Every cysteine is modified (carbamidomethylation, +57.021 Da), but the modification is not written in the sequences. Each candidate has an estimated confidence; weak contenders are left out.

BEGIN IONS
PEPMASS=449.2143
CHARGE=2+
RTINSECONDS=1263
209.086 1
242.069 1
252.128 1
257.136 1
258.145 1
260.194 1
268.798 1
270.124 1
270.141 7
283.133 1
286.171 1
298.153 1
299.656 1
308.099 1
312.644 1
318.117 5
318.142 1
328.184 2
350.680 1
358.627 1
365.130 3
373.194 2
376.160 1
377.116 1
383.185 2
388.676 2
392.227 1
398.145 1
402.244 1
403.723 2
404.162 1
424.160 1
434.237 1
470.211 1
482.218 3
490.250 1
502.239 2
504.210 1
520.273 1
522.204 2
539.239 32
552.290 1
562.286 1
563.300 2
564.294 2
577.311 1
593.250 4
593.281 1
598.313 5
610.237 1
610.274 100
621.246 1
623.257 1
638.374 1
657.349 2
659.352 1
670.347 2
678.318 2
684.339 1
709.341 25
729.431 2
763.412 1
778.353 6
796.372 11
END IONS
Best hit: TSVAGFCR (99%)
Mods: only the fixed ones
Elemental formula: C37H60N12O12S
Calculated mass: 896.4174 Da
Species: Caulobacter vibrioides
Precursor neutral mass: 896.414 Da
Order not fixed by the main ion series: F6-R8
Peaks accounted for: 482.218 is y3+, 539.239 is y4+, 270.124 is y4++, 610.274 is y5+, 709.341 is y6+, 796.372 is y7+, 318.117 is y2-NH3+, 522.204 is y4-NH3+, 593.250 is y5-NH3+, 778.353 is y7-H2O+, 270.141 is b3-H2O+, 258.145 is internal-SVA, 365.130 is internal-GFC

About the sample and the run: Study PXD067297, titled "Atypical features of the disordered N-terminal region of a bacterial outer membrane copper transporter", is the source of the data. The sample is from Caulobacter vibrioides NA1000. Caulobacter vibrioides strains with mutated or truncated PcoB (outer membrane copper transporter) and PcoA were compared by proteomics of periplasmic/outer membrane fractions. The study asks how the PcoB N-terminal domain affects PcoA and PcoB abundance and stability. Digestion of the proteins employed trypsin. The measurements were made on timsTOF Pro.